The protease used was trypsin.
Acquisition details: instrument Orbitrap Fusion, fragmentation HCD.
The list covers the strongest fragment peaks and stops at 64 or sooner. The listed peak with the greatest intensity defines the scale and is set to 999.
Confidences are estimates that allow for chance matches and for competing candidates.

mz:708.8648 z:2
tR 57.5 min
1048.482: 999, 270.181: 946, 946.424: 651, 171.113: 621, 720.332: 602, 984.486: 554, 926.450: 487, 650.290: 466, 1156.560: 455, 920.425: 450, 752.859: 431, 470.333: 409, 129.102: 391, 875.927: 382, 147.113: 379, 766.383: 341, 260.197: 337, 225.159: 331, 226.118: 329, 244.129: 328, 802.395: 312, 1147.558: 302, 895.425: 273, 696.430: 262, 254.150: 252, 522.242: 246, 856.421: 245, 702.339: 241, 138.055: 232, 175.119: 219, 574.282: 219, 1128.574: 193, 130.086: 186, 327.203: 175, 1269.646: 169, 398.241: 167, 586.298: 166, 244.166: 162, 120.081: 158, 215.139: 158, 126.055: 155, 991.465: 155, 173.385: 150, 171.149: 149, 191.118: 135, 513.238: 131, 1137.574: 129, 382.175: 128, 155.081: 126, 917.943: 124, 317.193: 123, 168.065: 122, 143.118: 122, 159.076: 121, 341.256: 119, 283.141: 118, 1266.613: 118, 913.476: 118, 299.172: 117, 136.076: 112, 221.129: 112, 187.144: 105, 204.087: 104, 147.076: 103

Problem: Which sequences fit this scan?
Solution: VAVVGAGNVAM[+15.9949]DAAR
Conf.: fairly high, 95%
Other contenders: VAVIGGGNVAM[+15.9949]DAAR (very low, 5%)

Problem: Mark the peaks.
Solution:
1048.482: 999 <y11>, 270.181: 946 <b3>, 946.424: 651 <n/a>, 171.113: 621 <b2>, 720.332: 602 <n/a>, 984.486: 554 <y11-CH4SO>, 926.450: 487 <n/a>, 650.290: 466 <y6>, 1156.560: 455 <n/a>, 920.425: 450 <y9>, 752.859: 431 <n/a>, 470.333: 409 <n/a>, 129.102: 391 <n/a>, 875.927: 382 <n/a>, 147.113: 379 <n/a>, 766.383: 341 <n/a>, 260.197: 337 <n/a>, 225.159: 331 <n/a>, 226.118: 329 <n/a>, 244.129: 328 <n/a>, 802.395: 312 <n/a>, 1147.558: 302 <y12>, 895.425: 273 <n/a>, 696.430: 262 <n/a>, 254.150: 252 <n/a>, 522.242: 246 <n/a>, 856.421: 245 <y9-CH4SO>, 702.339: 241 <n/a>, 138.055: 232 <n/a>, 175.119: 219 <y1>, 574.282: 219 <y12 2+>, 1128.574: 193 <n/a>, 130.086: 186 <n/a>, 327.203: 175 <int AVVG>, 1269.646: 169 <n/a>, 398.241: 167 <n/a>, 586.298: 166 <y6-CH4SO>, 244.166: 162 <n/a>, 120.081: 158 <n/a>, 215.139: 158 <n/a>, 126.055: 155 <n/a>, 991.465: 155 <y10>, 173.385: 150 <n/a>, 171.149: 149 <n/a>, 191.118: 135 <n/a>, 513.238: 131 <n/a>, 1137.574: 129 <n/a>, 382.175: 128 <n/a>, 155.081: 126 <n/a>, 917.943: 124 <n/a>, 317.193: 123 <y3>, 168.065: 122 <n/a>, 143.118: 122 <a2>, 159.076: 121 <n/a>, 341.256: 119 <n/a>, 283.141: 118 <n/a>, 1266.613: 118 <n/a>, 913.476: 118 <n/a>, 299.172: 117 <n/a>, 136.076: 112 <n/a>, 221.129: 112 <n/a>, 187.144: 105 <n/a>, 204.087: 104 <n/a>, 147.076: 103 <n/a>